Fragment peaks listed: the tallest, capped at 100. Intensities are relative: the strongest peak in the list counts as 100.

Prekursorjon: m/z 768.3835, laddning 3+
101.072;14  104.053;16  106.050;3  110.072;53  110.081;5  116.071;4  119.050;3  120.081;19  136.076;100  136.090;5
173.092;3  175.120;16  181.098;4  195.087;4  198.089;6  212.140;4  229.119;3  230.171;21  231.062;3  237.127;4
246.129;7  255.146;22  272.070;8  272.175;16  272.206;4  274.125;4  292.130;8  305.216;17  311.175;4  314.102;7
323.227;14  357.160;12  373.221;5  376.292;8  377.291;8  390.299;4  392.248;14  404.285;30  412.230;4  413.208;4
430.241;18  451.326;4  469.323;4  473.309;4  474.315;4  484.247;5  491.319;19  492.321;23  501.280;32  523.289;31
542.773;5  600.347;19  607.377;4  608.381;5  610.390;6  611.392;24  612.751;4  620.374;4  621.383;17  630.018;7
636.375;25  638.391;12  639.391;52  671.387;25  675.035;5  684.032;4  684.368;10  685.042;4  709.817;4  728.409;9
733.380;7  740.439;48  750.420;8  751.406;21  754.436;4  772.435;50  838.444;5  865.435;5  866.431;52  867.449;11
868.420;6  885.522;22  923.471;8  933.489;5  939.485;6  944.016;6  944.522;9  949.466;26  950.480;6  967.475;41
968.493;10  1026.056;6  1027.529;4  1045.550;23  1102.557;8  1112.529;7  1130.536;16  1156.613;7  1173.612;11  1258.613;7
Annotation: 175.12 y(1) | 272.18 y(2) | 373.22 y(3) | 430.24 y(4) | 501.28 y(5) | 600.35 y(6) | 671.39 y(7) | 772.44 y(8) | 885.52 y(9) | 1045.55 y(10) | 1173.61 y(11) | 392.25 b(1) | 523.29 b(2) | 636.38 b(3) | 751.41 b(4) | 866.43 b(5) | 967.48 b(6) | 1130.54 b(7) | 1258.61 b(8) | 255.15 y(2)-NH3 | 412.23 y(4)-H2O | 484.25 y(5)-NH3 | 1027.53 y(10)-H2O | 949.47 b(6)-H2O | 1112.53 b(7)-H2O | 608.38 a(3) | 939.49 a(6) | 173.09 int TA | 229.12 int ID | 231.06 int DD | 246.13 int C(cam)L-CO | 274.13 int C(cam)L | 292.13 int YQ | 101.07 immonium Q | 104.05 immonium M | 136.08 immonium Y | 305.22 tag ion
Match: (tmtpro)-SMIDDTYQC(cam)LTAVAGTPR (confidence 99%)
Mods: a TMTpro tag on the N-terminus and carbamidomethylation on C9 | Elemental formula: C91[13C]7H160N24[15N]2O33S2 | Theoretical neutral mass: 2302.1258 Da | Precursor error: +1.2 ppm | Bond coverage: 17 of 17 | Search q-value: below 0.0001 | Protein match: Neurochondrin (Ncdn, Q9Z0E0) | Residues: 150-167 | Neutral mass: 2302.129 Da

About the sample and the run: The specimen is from Mus musculus. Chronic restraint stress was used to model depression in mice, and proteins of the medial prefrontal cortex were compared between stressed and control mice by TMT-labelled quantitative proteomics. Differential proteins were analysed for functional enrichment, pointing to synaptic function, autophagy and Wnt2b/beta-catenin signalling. The sample: material: medial prefrontal cortex. Protease used: trypsin. The spectra were recorded on Orbitrap Fusion Lumos.